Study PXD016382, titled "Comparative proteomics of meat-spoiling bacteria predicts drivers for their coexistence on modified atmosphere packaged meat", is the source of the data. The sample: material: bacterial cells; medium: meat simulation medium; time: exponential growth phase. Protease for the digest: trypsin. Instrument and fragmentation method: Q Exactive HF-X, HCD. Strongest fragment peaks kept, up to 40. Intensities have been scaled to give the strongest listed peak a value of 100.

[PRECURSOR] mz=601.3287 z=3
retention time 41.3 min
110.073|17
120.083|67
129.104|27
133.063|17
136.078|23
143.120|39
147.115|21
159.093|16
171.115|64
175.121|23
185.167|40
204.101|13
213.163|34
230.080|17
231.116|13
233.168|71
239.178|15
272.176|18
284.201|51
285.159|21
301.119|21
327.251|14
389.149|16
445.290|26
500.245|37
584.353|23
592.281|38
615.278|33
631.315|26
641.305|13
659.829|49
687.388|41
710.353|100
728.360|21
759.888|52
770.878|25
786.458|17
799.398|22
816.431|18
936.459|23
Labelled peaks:
y1 +R: 175.12
y4 +GMH: 500.25
y5 +N(+0.98): 615.28
y6 +I: 728.36
y7 +A: 799.40
y8 +H: 936.46
y11++ +PVE: 631.32
y12++ +G: 659.83
y13++ +T: 710.35
y14++ +V: 759.89
y15++ +I: 816.43
b2 +VA: 171.12
b3 +I: 284.20
a2: 143.12
int IV-CO: 185.17
int IV: 213.16
imm(H): 110.07
Proposed peptide: VAIVTGPVEHAIN(+0.98)GMHR [99%]
PTMs: deamidation on N13
Share of listed intensity explained: 53%
Cleavages seen: 11 of 16
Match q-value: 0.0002
Measured neutral mass: 1800.964 Da
Order not fixed by the main ion series: V1-A2, P7-E9, G14-H16